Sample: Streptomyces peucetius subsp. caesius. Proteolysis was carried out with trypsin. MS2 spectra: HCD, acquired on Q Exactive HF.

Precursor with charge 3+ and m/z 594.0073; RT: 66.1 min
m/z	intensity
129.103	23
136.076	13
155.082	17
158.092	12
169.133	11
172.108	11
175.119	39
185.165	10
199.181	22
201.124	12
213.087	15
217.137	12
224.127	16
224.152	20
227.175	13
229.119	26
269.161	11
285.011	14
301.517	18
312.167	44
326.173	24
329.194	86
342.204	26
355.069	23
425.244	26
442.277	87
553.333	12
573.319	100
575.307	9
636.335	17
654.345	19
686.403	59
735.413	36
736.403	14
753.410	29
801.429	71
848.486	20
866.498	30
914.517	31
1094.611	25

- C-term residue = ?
  Arginine, R.

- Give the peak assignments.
  175.119: y1, 329.194: y3, 442.277: y4, 573.319: y5, 686.403: y6, 801.429: y7, 914.517: y8, 654.345: b6, 753.410: b7, 866.498: b8, 1094.611: b10, 158.092: y1-NH3, 312.167: y3-NH3, 636.335: b6-H2O, 848.486: b8-H2O, 155.082: internal-PG, 199.181: internal-LL-CO, 201.124: internal-DL-CO, 213.087: internal-PD, 227.175: internal-LL, 229.119: internal-DL, 326.173: internal-PDL, 342.204: internal-LLD

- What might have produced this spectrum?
  EAKPDLVLLDLMLPGR (very strong)

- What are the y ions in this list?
  y1, y3, y4, y5, y6, y7 and y8.

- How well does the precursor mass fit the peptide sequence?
  The error is +2.0 ppm, given a calculated m/z of 594.0061.